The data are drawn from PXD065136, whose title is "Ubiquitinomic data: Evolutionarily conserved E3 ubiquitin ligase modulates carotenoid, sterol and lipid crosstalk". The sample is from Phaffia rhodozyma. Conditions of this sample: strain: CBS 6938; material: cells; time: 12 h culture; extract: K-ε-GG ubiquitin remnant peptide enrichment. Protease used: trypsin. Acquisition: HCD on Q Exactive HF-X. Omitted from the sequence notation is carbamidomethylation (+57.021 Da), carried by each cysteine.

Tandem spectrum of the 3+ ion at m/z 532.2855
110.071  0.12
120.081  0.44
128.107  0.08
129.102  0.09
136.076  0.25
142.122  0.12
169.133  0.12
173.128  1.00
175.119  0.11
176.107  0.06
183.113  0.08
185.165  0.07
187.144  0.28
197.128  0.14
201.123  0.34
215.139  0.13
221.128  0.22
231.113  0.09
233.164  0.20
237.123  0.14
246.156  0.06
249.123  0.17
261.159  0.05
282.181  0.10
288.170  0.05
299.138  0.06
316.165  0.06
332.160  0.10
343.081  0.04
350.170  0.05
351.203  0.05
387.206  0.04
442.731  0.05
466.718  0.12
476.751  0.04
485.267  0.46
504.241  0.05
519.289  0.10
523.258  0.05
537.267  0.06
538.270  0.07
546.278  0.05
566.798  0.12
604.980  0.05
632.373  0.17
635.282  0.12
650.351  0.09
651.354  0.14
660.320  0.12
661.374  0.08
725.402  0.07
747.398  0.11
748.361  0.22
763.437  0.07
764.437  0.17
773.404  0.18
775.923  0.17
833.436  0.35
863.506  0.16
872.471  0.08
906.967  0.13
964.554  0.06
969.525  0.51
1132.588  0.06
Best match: ITFTYPVINHAYR
Confidence: 0.99
PTMs: none | Precursor error: +2.7 ppm | Matched intensity: 36% | Bond coverage: 8 of 12 | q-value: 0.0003 | Protein match: 6-phosphogluconolactonase (A0A0F7SP45)
Peak identities: 969.525: y8 | 485.267: y8++ | 120.081: immonium F | 187.144: a2 | 136.076: immonium Y | 773.404: y6 | 197.128: b2-H2O | 215.139: b2 | 566.798: y9++ | 660.320: y5 | 110.071: immonium H | 175.119: y1 | 332.160: internal TFT-H2O | 872.471: y7 | 1132.588: y9 | 350.170: internal TFT | 546.278: y4 | 476.751: y8-NH3++ | 387.206: y6++
Probably mixed in: VTVLIADGFK (2+), giving 201.123: b2 | 351.203: y3 | 537.267: y5 | 650.351: y6 | 763.437: y7